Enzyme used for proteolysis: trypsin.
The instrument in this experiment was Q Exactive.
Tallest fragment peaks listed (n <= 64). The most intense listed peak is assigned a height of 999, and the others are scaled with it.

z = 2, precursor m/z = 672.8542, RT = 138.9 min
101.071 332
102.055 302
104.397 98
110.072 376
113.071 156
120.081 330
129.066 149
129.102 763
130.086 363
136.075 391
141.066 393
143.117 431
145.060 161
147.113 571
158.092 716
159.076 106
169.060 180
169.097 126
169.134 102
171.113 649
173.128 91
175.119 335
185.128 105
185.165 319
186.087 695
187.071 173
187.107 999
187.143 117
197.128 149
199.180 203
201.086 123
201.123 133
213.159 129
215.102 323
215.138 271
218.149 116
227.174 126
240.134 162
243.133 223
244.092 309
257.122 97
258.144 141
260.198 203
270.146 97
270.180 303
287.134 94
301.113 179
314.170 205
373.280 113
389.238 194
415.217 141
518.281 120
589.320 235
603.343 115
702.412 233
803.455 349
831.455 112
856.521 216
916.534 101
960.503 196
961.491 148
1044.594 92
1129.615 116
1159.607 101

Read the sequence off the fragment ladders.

In neutral form, the 2+ precursor at m/z 672.8542 has a mass of 1343.694 Da.

The y ions, taken from the C-terminus, build up from water plus a proton (19.018):
y1 147.113: +128.095 = K
y3 389.238: +242.125 = a gap (could be E + L/I, or K + N, in either order)
y4 518.281: +129.043 = E
y5 589.320: +71.039 = A
y6 702.412: +113.092 = L/I
y7 803.455: +101.043 = T
y8 916.534: +113.079 = L/I
y9 1044.594: +128.060 = Q
y10 1159.607: +115.013 = D
Spacing between the final y ion and MH+: 185.09 = a gap (could be A + N, or G + Q, in either order)

With a proton (1.007) as the starting point, the b ladder from the N-terminus reads:
b2 186.087: +185.080 = a gap (could be A + N, or G + Q, in either order)
b3 301.113: +115.026 = D

That gives [gap 185.080]DQLTLAE[gap 242.125]K; these steps do not settle the rest. L = Leu or Ile.

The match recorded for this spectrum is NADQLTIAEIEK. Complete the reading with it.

NA accounts for the 185.080 gap (calc. 185.080).
IE accounts for the 242.125 gap (calc. 242.127).
Whole peptide: calculated 1343.693 Da, measured 1343.694.

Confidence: secure, 99%
Marked peaks: 147.113 y1+ | 389.238 y3+ | 518.281 y4+ | 589.320 y5+ | 702.412 y6+ | 803.455 y7+ | 916.534 y8+ | 1044.594 y9+ | 1159.607 y10+ | 186.087 b2+ | 301.113 b3+ | 129.102 y1-H2O+ | 130.086 y1-NH3+ | 258.144 y2-H2O+ | 169.060 b2-NH3+ | 158.092 a2+ | 314.170 int IAE | 415.217 int TIAE | 101.071 immonium Q | 102.055 immonium E